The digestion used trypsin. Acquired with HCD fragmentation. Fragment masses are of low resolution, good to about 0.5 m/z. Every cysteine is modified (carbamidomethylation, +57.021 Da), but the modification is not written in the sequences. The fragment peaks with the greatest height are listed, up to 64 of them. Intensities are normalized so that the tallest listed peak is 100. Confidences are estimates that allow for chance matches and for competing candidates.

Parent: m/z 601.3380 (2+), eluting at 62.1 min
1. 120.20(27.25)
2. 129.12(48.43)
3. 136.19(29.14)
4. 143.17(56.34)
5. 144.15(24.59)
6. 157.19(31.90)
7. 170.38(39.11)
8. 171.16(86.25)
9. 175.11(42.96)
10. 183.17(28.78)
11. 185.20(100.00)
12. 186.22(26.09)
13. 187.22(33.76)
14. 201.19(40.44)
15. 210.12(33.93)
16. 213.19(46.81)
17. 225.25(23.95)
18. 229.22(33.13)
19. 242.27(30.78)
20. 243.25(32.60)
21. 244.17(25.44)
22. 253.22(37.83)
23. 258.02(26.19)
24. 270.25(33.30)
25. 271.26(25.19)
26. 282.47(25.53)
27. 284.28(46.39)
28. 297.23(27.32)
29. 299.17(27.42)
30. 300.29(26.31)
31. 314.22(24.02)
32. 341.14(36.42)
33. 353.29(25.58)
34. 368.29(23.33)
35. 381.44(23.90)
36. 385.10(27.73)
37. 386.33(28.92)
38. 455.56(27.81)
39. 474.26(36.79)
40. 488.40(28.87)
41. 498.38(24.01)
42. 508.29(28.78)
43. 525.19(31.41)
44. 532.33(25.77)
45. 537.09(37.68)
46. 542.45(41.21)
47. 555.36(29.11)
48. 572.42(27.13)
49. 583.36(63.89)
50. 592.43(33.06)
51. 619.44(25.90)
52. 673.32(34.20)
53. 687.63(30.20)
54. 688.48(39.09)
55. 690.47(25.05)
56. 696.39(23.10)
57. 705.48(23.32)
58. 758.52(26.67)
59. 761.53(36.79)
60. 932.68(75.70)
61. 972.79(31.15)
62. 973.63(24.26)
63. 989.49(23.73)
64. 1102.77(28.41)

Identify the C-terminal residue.
Arginine, R.

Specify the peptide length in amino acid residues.
The peptide has 12 residues.

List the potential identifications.
VAVGNAASFPLR, firm

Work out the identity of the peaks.
120.20 = immonium F, 143.17 = a2, 157.19 = y1-H2O, 171.16 = b2, 175.11 = y1, 242.27 = a3, 270.25 = b3, 299.17 = a4, 368.29 = y3-NH3, 381.44 = y7++, 532.33 = y4, 555.36 = a7, 583.36 = b7, 592.43 = p-H2O++, 619.44 = y5, 690.47 = y6, 761.53 = y7, 932.68 = y9, 1102.77 = y11

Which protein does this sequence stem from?
Uncharacterized protein (DR_0540, Q9RWX5), residues 430 to 441.

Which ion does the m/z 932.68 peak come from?
Ion y9 is the peak at m/z 932.68: the last 9 residues (GNAASFPLR), charge 1+.

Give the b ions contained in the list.
b2, b3 and b7.

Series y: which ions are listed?
y1, y4, y5, y6, y7, y9 and y11.